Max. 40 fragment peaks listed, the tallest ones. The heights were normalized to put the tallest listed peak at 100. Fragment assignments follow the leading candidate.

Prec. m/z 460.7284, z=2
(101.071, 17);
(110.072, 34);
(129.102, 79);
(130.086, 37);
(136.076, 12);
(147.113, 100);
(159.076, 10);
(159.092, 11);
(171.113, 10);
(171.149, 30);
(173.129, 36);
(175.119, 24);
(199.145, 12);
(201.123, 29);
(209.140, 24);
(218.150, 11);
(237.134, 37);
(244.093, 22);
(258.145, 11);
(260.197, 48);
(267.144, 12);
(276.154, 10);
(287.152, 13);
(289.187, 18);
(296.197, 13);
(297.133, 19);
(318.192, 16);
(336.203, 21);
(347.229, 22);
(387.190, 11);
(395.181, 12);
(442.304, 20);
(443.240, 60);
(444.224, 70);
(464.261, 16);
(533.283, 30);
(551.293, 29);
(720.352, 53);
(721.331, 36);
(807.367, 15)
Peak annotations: y1-H2O at 129.102 | y1-NH3 at 130.086 | y1 at 147.113 | b2 at 171.113 | y2-H2O at 258.145 | y2 at 276.154 | y8-H2O++ at 395.181 | y8 at 807.367
Peptide call: LGTGANMEK
Confidence: 99%
Precursor mass error: -1.2 ppm; Share of listed intensity explained: 25%; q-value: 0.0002; From protein: Probable E3 ubiquitin-protein ligase HECTD4 (HECTD4, Q9Y4D8); Residues: 1559-1567; Species: Homo sapiens; Precursor neutral mass: 919.442 Da; Residues whose order the peaks leave open: T3-M7

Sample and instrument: Species sampled: Homo sapiens. Peptides were generated by digestion with trypsin. Instrument: Q Exactive HF; fragmentation: HCD.